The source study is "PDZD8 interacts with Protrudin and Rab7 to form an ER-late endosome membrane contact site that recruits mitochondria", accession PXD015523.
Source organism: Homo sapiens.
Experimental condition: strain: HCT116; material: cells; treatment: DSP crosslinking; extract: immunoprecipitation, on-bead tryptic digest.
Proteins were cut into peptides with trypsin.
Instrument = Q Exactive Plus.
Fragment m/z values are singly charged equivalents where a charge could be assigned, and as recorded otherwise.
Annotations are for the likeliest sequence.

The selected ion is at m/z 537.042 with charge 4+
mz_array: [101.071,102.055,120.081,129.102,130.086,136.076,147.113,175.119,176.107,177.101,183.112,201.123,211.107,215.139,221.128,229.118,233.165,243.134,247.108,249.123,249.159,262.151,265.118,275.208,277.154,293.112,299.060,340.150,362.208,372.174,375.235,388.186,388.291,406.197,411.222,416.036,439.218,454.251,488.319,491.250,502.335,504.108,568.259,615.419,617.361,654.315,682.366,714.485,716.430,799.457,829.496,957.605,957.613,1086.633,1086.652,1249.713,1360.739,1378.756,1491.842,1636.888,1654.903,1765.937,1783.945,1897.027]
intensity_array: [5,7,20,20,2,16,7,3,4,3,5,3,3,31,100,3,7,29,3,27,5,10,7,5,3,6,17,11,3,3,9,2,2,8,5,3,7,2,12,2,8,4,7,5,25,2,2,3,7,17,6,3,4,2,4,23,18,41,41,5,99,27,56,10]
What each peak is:
102.06 imm. E
120.08 imm. F
129.10 y1-18
130.09 y1-17
136.08 imm. Y
147.11 y1
215.14 internal LE-28
221.13 a2
243.13 internal LE
249.12 b2
249.16 internal YL-28
265.12 internal EY-28
275.21 y2
277.15 internal YL
293.11 internal EY
362.21 b3
388.19 internal LEY-18
388.29 y3
406.20 internal LEY
491.25 b4
502.34 y4
615.42 y5
654.32 b5
714.49 y6
957.61 y8
1086.65 y9
1249.71 y10
1360.74 y11-18
1378.76 y11
1491.84 y12
1636.89 y13-18
1654.90 y13
1765.94 y14-18
1783.95 y14
1897.03 y15
Sequence: TFLEYLEYEKDVLNIKK, confident, 99%
Formula: C101H157N21O30
Share of listed intensity explained: 77%
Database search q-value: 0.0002
Source protein: Rab3 GTPase-activating protein non-catalytic subunit (RAB3GAP2, Q9H2M9)
Protein positions: 712-728
Precursor neutral mass: 2144.139 Da
Order taken from the database: T1-F2, K10-D11